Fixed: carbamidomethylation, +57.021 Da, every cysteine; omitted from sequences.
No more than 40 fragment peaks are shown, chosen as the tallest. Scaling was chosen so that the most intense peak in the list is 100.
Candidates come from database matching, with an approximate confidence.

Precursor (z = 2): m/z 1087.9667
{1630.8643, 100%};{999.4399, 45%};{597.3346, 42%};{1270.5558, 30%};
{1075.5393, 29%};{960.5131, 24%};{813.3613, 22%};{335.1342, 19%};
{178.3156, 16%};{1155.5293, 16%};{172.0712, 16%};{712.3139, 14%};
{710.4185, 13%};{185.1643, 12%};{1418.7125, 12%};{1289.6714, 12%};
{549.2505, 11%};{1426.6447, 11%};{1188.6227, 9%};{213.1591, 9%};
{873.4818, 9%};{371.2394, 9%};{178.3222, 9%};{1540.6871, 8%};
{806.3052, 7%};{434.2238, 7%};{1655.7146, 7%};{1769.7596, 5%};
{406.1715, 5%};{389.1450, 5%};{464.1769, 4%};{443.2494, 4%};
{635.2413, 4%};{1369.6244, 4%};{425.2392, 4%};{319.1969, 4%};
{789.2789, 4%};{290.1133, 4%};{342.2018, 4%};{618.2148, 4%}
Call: [Carbamyl]-QYANDNGVDGVWTYDDATK [highly likely, 85%]
Mods: carbamylation on the N-terminus | Elemental formula: C93H131N25O36 | Mass error: -0.0 ppm | Cleavages seen: 15 of 18 | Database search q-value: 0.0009 | Measured neutral mass: 2173.919 Da | Order taken from the database: G10-V11, A17-K19
Peak labels: 172.0712 = b1, 319.1969 = y3, 335.1342 = b2, 389.1450 = b3-NH3, 406.1715 = b3, 434.2238 = y4, 464.1769 = YAND internal, 549.2505 = y5, 618.2148 = b5-NH3, 635.2413 = b5, 712.3139 = y6, 789.2789 = b7-NH3, 806.3052 = b7, 813.3613 = y7, 999.4399 = y8, 1155.5293 = y10, 1270.5558 = y11, 1369.6244 = y12, 1426.6447 = y13, 1540.6871 = y14, 1655.7146 = y15, 1769.7596 = y16

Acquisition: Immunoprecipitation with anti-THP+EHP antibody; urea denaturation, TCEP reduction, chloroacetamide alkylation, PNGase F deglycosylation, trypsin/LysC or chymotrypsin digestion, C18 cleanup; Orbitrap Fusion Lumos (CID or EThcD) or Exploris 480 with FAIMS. Sample details: organism: Homo sapiens; method: Orbitrap Fusion Lumos, trypsin digest, EThcD. Digestion was done with trypsin. Fragment ions were generated by HCD.